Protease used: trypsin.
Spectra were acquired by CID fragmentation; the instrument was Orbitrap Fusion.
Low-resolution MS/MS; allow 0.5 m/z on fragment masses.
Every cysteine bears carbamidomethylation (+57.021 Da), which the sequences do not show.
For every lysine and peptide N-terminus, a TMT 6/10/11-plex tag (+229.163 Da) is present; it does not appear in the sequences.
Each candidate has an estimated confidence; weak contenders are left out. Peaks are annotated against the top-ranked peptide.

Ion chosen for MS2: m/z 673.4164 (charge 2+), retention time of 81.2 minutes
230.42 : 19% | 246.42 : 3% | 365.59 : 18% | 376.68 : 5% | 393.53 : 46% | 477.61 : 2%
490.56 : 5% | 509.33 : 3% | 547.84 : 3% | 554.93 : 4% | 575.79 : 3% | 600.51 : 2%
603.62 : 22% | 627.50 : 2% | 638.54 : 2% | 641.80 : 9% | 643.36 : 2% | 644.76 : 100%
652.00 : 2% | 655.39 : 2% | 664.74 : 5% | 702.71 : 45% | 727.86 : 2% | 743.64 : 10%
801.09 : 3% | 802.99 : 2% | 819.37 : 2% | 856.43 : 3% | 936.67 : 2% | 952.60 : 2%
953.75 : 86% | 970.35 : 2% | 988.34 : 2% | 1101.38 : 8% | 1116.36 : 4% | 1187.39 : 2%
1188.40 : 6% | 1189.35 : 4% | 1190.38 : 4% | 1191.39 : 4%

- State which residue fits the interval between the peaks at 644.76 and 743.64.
  Difference 98.88, in line with valine (V) (residue mass 99.07).

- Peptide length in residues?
  Residues: 8.

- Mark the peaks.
  - y1 +K, 376.68
- y4 +PGN, 644.76
- y5 +V, 743.64
- y7 +PL, 953.75
- b1 +Y, 393.53
- b3 +PL, 603.62
- b4 +V, 702.71
- y7-NH3, 936.67
- a1, 365.59
- a3, 575.79
- prec-H2O^2, 664.74

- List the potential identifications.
  YPLVPGNK [0.99]

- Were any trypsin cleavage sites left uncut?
  No, none.